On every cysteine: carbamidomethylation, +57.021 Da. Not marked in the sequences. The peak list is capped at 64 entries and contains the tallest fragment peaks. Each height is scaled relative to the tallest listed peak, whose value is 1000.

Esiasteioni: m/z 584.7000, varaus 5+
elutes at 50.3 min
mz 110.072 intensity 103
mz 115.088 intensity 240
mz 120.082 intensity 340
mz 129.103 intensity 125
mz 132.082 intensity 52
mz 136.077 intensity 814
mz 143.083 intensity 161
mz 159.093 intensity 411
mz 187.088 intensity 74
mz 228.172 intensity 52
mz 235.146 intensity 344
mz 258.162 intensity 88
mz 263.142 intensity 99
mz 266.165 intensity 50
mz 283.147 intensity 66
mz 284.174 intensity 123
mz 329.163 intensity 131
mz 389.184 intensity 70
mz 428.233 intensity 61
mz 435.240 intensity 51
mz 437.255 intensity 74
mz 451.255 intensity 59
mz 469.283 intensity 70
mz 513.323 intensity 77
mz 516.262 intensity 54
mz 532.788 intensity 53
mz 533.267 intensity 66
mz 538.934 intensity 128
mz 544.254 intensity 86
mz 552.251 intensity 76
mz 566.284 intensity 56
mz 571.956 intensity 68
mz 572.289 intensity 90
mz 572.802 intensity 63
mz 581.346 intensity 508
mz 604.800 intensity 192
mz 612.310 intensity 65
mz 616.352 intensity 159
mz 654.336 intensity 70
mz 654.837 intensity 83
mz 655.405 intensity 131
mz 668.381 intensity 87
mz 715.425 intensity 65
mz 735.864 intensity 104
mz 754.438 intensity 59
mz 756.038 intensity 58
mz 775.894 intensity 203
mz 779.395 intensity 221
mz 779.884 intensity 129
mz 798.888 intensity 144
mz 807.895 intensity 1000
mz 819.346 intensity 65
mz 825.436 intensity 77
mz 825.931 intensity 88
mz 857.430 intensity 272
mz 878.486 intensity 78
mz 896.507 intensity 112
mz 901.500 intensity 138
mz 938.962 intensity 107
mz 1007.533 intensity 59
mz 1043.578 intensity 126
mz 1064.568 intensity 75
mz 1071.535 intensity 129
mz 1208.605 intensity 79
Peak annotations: y2 +HK (284.174); y5 +PSL (581.346); y6 +S (668.381); y10 (1071.535); y11 +H (1208.605); y11++ (604.800); y12++ +V (654.336); y13++ +Y (735.864); y15++ +GS (807.895); y15+++ (538.934); y16++ +V (857.430); y16+++ (571.956); y17++ +Y (938.962); b2 +AA (143.083); b3 +W (329.163); b4 +V (428.233); b6 +KV (655.405); b9 +PSG (896.507); b10 +F (1043.578); y1-H2O (129.103); y2-H2O (266.165); y10-CH4SO (1007.533); y11-CH4SO++ (572.802); y15-CH4SO++ (775.894); y15-H2O++ (798.888); y16-CH4SO++ (825.436); a2 (115.088); internal-VK (228.172); internal-YV-CO (235.146); internal-YV (263.142); internal-PSGF (389.184); internal-PSLH (435.240); internal-WVKV (513.323); internal-PSGFY (552.251); imm(H) (110.072); imm(F) (120.082); imm(Y) (136.077); imm(W) (159.093); y16+++ isotope (572.289); y12++ isotope (654.837); y16-CH4SO++ isotope (825.931)
Top hit: AAWVKVPSGFYVGSYVHGAM(+15.99)QSPSLHK [fairly high]
Calculated mass: 2918.4538 Da; Mass error: +3.4 ppm; Explained intensity: 79%; Neutral mass: 2918.464 Da

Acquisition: Sample from Homo sapiens. Digestion was done with trypsin. These are HCD spectra.